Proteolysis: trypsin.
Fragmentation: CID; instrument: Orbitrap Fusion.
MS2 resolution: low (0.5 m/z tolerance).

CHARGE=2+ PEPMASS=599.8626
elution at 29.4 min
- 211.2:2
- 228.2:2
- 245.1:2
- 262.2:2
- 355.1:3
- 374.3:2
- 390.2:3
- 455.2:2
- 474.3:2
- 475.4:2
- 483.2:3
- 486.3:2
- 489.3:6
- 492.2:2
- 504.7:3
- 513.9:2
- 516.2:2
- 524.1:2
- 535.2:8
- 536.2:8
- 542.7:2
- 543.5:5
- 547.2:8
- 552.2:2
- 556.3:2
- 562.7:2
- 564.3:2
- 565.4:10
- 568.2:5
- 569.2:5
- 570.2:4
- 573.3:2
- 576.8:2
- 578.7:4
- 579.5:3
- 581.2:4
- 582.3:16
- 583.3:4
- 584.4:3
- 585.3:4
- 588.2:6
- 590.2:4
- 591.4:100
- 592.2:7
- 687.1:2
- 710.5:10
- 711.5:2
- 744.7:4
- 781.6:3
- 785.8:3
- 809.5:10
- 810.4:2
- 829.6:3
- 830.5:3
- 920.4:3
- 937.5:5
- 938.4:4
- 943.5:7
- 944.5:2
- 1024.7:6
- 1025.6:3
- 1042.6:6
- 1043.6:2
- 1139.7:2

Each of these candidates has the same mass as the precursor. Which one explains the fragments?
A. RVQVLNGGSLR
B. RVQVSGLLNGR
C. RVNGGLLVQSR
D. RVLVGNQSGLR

C, RVNGGLLVQSR. Ion types: b and y; matched: 7 for A, 5 for B, 10 for C and 4 for D.

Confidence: high
Peak assignments: {"y_2": 262.2, "y_3": 390.2, "y_4": 489.3, "y_8": 829.6, "y_9": 943.5, "y_10": 1042.6, "b_7": 710.5, "b_8": 809.5, "b_9": 937.5, "y_5-NH3": 585.3, "a_2": 228.2, "b_7+i": 711.5, "b_8+i": 810.4, "b_9+i": 938.4, "y_9+i": 944.5, "y_10+i": 1043.6}